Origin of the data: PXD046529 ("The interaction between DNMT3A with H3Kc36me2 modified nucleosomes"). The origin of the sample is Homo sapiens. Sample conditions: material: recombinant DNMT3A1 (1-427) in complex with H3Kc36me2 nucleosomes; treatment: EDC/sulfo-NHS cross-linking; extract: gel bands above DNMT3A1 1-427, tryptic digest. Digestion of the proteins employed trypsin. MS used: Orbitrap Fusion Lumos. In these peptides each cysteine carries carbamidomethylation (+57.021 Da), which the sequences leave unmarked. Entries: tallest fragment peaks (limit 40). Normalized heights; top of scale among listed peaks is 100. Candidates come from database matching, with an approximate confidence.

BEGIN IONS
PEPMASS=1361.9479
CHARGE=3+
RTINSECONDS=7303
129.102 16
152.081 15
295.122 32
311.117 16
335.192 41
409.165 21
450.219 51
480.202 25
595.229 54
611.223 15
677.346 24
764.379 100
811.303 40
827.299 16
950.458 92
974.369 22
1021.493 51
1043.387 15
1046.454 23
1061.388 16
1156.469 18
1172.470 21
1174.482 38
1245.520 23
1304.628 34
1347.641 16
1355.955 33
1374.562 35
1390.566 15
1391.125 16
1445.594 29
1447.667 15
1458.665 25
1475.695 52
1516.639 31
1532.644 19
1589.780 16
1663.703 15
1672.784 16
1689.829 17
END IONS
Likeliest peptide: [Delta:H(2)C(2)]-HMNADTDYSIAEAAFNKGETAMTINGPWAWSNIDTSK, 50%
Peak labels:
| m/z | ion |
|---|---|
| 129.102 | y1-18 |
| 295.122 | b2 |
| 335.192 | y3 |
| 409.165 | b3 |
| 450.219 | y4 |
| 480.202 | b4 |
| 595.229 | b5 |
| 677.346 | y6 |
| 764.379 | y7 |
| 811.303 | b7 |
| 950.458 | y8 |
| 974.369 | b8 |
| 1021.493 | y9 |
| 1043.387 | b9-18 |
| 1046.454 | b19^2+ |
| 1156.469 | b10-18 |
| 1174.482 | b10 |
| 1245.520 | b11 |
| 1304.628 | y11 |
| 1355.955 | precursor-18^3+ |
| 1374.562 | b12 |
| 1445.594 | b13 |
| 1458.665 | y13-17 |
| 1475.695 | y13 |
| 1516.639 | b14 |
| 1663.703 | b15 |
| 1672.784 | y15-17 |
| 1689.829 | y15 |